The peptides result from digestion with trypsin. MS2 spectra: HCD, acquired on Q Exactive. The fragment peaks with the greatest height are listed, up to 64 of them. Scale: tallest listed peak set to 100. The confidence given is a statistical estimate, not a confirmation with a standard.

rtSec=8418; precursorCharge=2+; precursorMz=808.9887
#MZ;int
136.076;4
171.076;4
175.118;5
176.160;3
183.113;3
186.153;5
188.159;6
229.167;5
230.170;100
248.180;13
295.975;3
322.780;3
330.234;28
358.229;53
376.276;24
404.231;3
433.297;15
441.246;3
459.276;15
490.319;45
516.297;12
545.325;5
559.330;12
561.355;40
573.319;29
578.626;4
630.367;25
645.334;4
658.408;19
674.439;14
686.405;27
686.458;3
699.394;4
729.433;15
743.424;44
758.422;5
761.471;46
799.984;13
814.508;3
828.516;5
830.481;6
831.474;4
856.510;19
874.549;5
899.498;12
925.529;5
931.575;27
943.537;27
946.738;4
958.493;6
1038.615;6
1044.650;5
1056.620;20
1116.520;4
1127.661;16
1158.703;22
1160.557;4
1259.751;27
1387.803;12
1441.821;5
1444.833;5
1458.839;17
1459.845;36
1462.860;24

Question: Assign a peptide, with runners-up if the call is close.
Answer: [TMT6plex]-QTGGLGISIAGGK[TMT6plex] (99%)

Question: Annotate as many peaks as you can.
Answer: 230.170 cleaved tag, 330.234 a1, 358.229 b1, 376.276 y1, 433.297 y2, 459.276 b2, 490.319 y3, 516.297 b3, 545.325 a4, 561.355 y4, 573.319 b4, 658.408 a5, 674.439 y5, 686.405 b5, 743.424 b6, 761.471 y6, 799.984 precursor-H2O++, 828.516 a7, 856.510 b7, 874.549 y7, 925.529 b8-H2O, 931.575 y8, 943.537 b8, 1038.615 b9-H2O, 1056.620 b9, 1127.661 b10, 1158.703 y11, 1259.751 y12

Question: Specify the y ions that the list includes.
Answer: y1, y2, y3, y4, y5, y6, y7, y8, y11 and y12.

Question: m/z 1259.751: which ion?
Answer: The ion y12 gives the peak at m/z 1259.751; it corresponds to the last 12 residues (TGGLGISIAGGK), charge 1+.